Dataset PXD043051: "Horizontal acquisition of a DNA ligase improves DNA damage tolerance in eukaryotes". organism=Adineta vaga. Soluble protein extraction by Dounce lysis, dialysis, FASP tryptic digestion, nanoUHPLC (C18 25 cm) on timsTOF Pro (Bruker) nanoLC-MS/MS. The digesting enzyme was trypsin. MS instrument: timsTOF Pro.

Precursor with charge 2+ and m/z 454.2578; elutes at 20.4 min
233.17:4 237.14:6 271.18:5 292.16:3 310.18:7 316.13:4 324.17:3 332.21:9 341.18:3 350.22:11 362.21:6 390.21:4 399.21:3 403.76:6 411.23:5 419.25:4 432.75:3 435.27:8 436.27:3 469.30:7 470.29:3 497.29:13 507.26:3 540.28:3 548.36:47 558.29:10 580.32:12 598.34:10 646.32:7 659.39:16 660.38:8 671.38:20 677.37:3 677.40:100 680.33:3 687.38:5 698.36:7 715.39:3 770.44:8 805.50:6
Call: HVIFTYK
Confidence: confident
Competing matches: none
Modified residues: none | Theoretical neutral mass: 906.4963 Da | Precursor error: +5.2 ppm | Share of listed intensity explained: 29% | Cleavages seen: 4 of 6 | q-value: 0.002 | Precursor neutral mass: 906.501 Da
Ions assigned: 310.18 y2+ +YK, 411.23 y3+ +T, 558.29 y4+ +F, 671.38 y5+ +I, 237.14 b2+ +HV, 350.22 b3+ +I, 497.29 b4+ +F, 598.34 b5+ +T, 540.28 y4-H2O+, 332.21 b3-H2O+, 580.32 b5-H2O+, 362.21 int(IFT)